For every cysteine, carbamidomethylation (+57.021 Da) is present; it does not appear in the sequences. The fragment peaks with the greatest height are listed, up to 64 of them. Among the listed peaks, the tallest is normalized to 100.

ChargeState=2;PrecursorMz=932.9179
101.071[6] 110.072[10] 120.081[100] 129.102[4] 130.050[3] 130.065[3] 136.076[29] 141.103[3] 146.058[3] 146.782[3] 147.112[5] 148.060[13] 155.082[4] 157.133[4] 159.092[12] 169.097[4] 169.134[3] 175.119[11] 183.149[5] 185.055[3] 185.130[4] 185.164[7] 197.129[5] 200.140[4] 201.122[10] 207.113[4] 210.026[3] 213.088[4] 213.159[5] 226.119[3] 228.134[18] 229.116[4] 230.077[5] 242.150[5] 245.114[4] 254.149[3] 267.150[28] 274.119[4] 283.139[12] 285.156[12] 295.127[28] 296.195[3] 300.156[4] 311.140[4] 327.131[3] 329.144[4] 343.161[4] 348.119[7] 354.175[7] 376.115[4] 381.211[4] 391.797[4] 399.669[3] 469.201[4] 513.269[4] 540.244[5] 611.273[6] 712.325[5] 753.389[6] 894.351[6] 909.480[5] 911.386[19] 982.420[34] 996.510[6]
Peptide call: APGQADANGEALDNVFFE
Chance of being right: 0.99
Elemental formula: C81H117N21O30
Calculated mass: 1863.8275 Da
Matched intensity: 54%
Source protein: Protein PML (Pml, Q60953)
Residues: 98-115
Species: Mus musculus
Precursor neutral mass: 1863.821 Da
Order not fixed by the main ion series: A1-P2, A5-D6, N8-E10, L12-F16
Fragment matches: immonium F (120.08), b11 (982.42), y2 (295.13), b10 (911.39), y1 (148.06), int. PGQ (283.14), int. LD-CO (201.12), b4 (354.18), b10-NH3 (894.35), immonium Q (101.07), b7 (611.27), int. DN (230.08), b6 (540.24), int. AL (185.13), b2 (169.10), int. PG (155.08), int. PGQAD (469.20), int. DNV (329.14), int. ALD (300.16), int. LD (229.12), int. AL-CO (157.13), int. LDN (343.16), b3 (226.12), y1-H2O (130.05), a2 (141.10)

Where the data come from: The biological source of the sample is Mus musculus. The study asks whether obesity and type 2 diabetes-like metabolic conditions increase glycation, glycoxidation and carbonylation of proteins in antigen presenting cells. Dendritic cells were isolated from leptin-deficient Ob/Ob mice and age-matched C57BL/6 controls in biological triplicates, and label-free bottom-up proteomics mapped redox-mediated post-translational modifications. Proteins were proteolysed with trypsin. Mass spectrometer: Q Exactive HF.